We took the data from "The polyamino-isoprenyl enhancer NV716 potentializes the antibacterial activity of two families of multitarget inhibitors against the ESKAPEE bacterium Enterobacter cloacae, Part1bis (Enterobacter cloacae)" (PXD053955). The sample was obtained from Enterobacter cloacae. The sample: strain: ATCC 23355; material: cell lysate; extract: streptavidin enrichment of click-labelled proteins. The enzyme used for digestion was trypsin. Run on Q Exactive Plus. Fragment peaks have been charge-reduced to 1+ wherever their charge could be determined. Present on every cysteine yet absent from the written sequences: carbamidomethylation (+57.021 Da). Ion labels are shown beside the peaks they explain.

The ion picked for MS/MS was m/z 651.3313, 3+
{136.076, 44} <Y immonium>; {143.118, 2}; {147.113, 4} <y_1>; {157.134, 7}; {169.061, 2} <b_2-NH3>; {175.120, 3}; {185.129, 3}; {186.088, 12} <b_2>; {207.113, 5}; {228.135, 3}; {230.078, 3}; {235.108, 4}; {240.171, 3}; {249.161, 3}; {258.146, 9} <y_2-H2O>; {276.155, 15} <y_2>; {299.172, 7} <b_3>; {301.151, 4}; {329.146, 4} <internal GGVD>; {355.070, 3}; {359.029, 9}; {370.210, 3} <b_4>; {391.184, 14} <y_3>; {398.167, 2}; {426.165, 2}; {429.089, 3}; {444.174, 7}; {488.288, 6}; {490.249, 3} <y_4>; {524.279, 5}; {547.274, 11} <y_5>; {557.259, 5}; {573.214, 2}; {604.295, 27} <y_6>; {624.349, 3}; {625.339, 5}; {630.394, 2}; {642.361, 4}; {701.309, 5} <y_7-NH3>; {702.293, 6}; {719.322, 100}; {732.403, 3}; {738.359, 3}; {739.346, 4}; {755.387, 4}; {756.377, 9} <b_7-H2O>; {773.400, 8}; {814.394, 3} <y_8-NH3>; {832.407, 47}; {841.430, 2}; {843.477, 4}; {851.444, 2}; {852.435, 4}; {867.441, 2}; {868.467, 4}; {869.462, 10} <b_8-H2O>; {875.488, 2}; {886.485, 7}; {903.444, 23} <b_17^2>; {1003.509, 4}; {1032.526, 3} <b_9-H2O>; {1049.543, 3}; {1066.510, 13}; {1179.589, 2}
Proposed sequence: ANLAK(+27.99)TM(+15.99)LYAINGGVDEK (0.35); else ANLAKT(+27.99)M(+15.99)LYAINGGVDEK (0.05)
The doubt is over which residue is modified.
Neutral mass: 1950.972 Da